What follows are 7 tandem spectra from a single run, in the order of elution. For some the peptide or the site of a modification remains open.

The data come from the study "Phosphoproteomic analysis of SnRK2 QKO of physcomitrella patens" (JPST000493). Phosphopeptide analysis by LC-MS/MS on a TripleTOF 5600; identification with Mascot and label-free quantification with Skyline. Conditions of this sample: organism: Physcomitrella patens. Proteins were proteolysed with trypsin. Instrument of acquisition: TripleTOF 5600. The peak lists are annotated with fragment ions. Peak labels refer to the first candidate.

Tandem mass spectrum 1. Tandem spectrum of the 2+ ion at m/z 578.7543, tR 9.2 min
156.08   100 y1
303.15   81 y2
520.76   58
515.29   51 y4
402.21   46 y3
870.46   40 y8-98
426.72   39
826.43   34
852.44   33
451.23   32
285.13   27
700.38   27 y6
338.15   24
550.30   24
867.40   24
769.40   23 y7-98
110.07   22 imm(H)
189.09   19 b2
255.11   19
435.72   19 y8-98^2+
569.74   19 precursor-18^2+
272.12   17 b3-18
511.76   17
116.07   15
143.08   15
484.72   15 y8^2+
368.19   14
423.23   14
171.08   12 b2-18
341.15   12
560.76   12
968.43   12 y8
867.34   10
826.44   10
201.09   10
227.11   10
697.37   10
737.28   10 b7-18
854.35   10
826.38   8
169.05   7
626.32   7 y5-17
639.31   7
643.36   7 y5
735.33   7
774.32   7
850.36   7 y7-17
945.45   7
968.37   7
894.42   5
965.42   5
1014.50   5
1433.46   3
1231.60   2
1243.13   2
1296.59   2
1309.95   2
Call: STTS(+79.97)GQLVFH
Reliability: 0.90
Also possible: STT(+79.97)SGQLVFH, 0.05
The fragments leave the site open.
Calculated mass: 1155.4962 Da | Mass error: -1.8 ppm | Bonds covered: 7 of 9

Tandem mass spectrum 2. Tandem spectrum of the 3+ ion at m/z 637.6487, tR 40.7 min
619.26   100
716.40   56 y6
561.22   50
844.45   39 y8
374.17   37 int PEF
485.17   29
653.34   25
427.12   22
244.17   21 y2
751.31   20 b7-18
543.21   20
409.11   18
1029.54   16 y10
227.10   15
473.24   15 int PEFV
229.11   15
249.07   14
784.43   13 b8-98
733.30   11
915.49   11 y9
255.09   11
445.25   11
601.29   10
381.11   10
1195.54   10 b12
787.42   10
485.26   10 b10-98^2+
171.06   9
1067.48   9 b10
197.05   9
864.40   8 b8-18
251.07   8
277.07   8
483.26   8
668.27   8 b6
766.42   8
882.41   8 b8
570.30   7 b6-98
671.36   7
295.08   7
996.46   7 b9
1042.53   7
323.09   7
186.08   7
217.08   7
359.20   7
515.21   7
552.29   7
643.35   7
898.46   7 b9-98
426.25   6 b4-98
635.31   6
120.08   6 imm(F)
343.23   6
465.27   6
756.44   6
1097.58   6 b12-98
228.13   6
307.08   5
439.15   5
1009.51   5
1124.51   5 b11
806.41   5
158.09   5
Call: RSLS(+79.97)GSTLNAGAPEFVPK
Reliability: 0.50
Also possible: RS(+79.97)LSGSTLNAGAPEFVPK, 0.35; RSLSGS(+79.97)TLNAGAPEFVPK, 0.10
The fragments leave the site open.

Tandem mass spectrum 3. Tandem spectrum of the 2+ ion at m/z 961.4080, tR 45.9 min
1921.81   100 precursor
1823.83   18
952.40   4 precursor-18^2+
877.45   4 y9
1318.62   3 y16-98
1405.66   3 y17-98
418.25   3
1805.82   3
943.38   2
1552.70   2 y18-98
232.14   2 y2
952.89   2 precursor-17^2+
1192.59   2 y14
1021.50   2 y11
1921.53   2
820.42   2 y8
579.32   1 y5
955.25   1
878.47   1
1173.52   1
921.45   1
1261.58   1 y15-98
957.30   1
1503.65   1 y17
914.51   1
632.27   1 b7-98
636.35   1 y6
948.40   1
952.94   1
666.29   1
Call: PSSFSGS(+79.97)GGGGSGPSGSLFGR
Reliability: 0.85
Also possible: PSSFS(+79.97)GSGGGGSGPSGSLFGR, 0.10
The fragments leave the site open.
Calculated mass: 1920.8003 Da | Mass error: +0.6 ppm | Bonds covered: 8 of 20

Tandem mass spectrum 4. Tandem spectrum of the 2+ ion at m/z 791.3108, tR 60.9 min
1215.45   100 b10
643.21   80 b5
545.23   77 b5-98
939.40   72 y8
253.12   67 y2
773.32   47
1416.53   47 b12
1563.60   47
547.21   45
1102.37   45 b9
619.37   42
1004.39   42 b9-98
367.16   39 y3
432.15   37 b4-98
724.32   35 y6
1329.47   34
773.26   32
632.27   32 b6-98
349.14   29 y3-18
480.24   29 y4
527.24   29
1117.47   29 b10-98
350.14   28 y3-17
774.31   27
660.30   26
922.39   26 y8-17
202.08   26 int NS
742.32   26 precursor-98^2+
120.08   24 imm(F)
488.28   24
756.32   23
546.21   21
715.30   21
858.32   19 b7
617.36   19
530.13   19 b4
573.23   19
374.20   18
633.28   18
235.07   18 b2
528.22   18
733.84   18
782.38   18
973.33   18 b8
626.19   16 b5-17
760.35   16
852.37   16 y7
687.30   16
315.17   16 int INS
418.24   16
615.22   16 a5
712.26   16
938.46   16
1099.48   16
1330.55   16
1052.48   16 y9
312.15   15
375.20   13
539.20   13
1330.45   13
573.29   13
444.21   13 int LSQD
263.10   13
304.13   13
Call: SM(+15.99)S(+79.97)QLSQDEINSF
Reliability: 0.80
Also possible: S(+79.97)M(+15.99)SQLSQDEINSF, 0.15
The fragments leave the site open.

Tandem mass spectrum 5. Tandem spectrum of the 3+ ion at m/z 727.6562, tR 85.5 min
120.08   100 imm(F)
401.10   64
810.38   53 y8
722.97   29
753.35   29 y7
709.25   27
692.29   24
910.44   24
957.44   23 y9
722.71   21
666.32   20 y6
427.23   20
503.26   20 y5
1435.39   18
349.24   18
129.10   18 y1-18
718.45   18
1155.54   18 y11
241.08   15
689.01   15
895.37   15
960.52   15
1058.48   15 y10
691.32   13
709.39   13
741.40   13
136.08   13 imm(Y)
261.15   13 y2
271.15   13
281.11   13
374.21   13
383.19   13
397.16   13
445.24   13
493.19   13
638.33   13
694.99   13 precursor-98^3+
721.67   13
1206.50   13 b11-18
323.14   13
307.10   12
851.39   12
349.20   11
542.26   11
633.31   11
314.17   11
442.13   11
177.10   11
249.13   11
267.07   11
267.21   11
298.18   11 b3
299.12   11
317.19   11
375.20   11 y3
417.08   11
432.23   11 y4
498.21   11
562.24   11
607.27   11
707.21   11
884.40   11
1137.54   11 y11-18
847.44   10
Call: PSLEPSTS(+79.97)FPTFGSYAGNNK
Reliability: 0.40
Also possible: PSLEPS(+79.97)TSFPTFGSYAGNNK, 0.40; PSLEPST(+79.97)SFPTFGSYAGNNK, 0.15
The fragments leave the site open.

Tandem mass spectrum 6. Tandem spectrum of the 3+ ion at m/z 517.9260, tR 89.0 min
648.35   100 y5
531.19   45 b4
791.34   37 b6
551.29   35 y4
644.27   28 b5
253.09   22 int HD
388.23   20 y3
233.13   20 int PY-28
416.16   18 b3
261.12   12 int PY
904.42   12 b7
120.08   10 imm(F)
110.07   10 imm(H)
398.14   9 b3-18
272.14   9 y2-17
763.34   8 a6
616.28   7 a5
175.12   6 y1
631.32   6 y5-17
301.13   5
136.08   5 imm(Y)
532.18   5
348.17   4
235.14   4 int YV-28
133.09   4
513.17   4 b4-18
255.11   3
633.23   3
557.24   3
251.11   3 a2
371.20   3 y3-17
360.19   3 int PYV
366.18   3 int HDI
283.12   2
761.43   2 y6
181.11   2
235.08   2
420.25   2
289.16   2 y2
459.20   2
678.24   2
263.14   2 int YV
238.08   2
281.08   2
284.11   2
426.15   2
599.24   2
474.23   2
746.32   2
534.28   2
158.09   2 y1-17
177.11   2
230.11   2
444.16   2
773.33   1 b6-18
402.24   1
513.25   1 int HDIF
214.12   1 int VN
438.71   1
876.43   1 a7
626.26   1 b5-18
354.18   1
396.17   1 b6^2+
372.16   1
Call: DYHDIFLPYVNR
Reliability: 0.98
Also possible: n/a
Calculated mass: 1550.7518 Da | Mass error: +2.8 ppm | Bonds covered: 9 of 11

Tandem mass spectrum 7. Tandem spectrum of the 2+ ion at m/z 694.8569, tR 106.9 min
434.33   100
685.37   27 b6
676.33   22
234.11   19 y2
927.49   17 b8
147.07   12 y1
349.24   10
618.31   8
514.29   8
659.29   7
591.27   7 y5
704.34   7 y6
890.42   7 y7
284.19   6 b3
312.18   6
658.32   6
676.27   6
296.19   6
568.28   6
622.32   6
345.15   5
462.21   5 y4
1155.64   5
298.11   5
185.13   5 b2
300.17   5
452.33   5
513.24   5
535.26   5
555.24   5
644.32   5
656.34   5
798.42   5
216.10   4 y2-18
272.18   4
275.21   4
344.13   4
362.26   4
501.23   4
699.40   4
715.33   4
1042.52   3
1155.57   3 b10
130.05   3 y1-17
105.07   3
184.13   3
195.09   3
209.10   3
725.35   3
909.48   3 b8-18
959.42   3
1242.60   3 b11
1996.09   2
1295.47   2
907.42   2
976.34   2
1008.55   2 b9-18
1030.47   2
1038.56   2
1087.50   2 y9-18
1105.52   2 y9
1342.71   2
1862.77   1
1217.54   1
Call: ALVSQWLEVESQ
Reliability: 0.99
Also possible: n/a
Calculated mass: 1387.6983 Da | Mass error: +0.6 ppm | Bonds covered: 8 of 11